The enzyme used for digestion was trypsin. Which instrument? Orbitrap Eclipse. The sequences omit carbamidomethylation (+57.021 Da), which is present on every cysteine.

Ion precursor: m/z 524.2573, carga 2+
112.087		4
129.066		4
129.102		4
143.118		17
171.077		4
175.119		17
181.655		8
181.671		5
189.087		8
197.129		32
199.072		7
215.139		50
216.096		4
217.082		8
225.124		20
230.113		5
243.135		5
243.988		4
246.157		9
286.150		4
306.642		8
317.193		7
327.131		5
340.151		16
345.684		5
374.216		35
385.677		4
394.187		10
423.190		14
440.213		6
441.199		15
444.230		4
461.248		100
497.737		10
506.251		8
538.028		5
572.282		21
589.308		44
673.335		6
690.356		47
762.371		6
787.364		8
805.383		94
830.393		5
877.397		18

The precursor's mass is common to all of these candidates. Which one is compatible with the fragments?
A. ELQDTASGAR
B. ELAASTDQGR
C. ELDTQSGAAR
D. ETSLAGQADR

Option: C; peptide: ELDTQSGAAR. Totals of matched b and y ions: 5 for A, 3 for B, 10 for C and 1 for D.

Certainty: confident, 99%
Identified fragments: [(461.248, "y5"), (805.383, "y8"), (215.139, "a2"), (690.356, "y7"), (589.308, "y6"), (374.216, "y4"), (572.282, "y6-NH3"), (225.124, "b2-H2O"), (175.119, "y1"), (340.151, "b3-H2O"), (441.199, "b4-H2O"), (394.187, "y8-H2O++"), (246.157, "y2"), (189.087, "int(DT-CO)"), (217.082, "int(DT)"), (787.364, "y8-H2O"), (317.193, "y3"), (199.072, "int(DT-H2O)"), (673.335, "y7-NH3"), (243.135, "b2"), (230.113, "int(TQ)"), (345.684, "y7++"), (286.150, "y6-H2O++"), (112.087, "R-NH3 immonium"), (129.066, "int(GA)")]